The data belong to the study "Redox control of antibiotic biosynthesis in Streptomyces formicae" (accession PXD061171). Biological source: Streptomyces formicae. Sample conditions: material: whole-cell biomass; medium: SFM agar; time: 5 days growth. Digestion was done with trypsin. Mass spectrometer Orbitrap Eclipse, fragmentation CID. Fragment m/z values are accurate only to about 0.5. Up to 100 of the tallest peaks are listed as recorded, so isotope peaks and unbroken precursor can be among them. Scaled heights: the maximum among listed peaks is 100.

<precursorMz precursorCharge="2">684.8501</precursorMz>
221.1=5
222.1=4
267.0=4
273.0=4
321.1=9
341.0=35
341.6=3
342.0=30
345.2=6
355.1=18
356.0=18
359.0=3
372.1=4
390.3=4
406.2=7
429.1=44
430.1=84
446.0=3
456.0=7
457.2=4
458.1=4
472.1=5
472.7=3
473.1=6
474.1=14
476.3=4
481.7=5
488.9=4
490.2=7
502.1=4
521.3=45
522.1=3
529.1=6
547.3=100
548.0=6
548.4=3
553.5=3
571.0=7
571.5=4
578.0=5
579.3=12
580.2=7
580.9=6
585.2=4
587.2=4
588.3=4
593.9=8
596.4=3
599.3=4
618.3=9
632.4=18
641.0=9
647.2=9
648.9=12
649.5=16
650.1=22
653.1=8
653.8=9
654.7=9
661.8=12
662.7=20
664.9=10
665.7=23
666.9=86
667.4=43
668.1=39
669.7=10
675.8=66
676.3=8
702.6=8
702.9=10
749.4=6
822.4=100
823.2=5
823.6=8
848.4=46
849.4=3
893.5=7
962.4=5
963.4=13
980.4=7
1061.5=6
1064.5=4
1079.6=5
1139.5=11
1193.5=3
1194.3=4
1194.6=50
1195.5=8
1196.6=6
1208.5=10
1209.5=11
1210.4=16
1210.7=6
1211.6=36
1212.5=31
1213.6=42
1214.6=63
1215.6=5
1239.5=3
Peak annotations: 406.2 b1; 476.3 y4; 521.3 b2; 547.3 y5; 675.8 precursor-H2O++; 749.4 y7; 822.4 b5; 848.4 y8; 849.4 y8 M+1; 893.5 b6; 962.4 b7-H2O; 963.4 y9; 980.4 b7; 1061.5 b8-H2O; 1079.6 b8; 1194.6 b9; 1195.5 b9 M+1
Sequences that fit:
- [TMTpro]-TDVSDASVDR - 0.99
PTMs: a TMTpro tag on the N-terminus; Molecular formula: C49[13C]7H94N14[15N]2O23; Mass error: +0.2 ppm; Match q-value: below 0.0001; Protein: Uncharacterized protein (KY5_8006, A0A291QNC9); Observed mass: 1367.686 Da